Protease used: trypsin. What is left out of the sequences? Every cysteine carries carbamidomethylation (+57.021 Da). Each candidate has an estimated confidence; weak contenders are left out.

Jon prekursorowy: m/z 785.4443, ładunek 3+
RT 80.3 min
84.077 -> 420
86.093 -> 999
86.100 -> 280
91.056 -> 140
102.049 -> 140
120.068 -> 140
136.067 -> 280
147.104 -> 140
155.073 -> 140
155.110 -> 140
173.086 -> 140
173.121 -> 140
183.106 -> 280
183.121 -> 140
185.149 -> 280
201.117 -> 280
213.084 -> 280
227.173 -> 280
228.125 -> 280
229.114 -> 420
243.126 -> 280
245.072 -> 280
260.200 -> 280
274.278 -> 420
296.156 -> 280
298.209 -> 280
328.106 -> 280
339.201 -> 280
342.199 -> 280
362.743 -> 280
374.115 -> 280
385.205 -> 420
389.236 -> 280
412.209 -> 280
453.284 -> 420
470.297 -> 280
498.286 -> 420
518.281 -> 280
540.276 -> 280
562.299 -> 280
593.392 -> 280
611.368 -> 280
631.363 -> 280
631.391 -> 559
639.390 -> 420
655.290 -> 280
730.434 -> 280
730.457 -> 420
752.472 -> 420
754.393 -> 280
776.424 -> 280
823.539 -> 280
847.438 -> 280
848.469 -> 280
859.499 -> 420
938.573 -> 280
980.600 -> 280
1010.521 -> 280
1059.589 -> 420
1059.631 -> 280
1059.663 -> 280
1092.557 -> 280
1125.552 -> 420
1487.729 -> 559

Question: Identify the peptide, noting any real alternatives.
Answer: EALALIIVDEEVSLEVLEELK
Posterior probability: 0.99

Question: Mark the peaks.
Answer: 260.20 y(2); 296.16 b(3)-H2O; 385.21 b(4); 389.24 y(3); 470.30 a(5); 498.29 b(5); 518.28 y(4); 611.37 b(6); 631.36 y(5); 730.43 y(6); 823.54 b(8); 938.57 b(9); 1059.59 y(9)

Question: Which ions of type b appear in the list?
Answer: b4, b5, b6, b8 and b9.

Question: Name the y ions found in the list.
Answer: y2, y3, y4, y5, y6 and y9.

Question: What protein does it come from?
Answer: D-3-phosphoglycerate dehydrogenase (C2R92_00755, A0A1V3B6D7, Helicobacter pylori), residues 491 to 511 (shared; other genes: 27).

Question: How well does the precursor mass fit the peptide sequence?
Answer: m/z calculated: 785.4366. Resulting error: +9.8 ppm.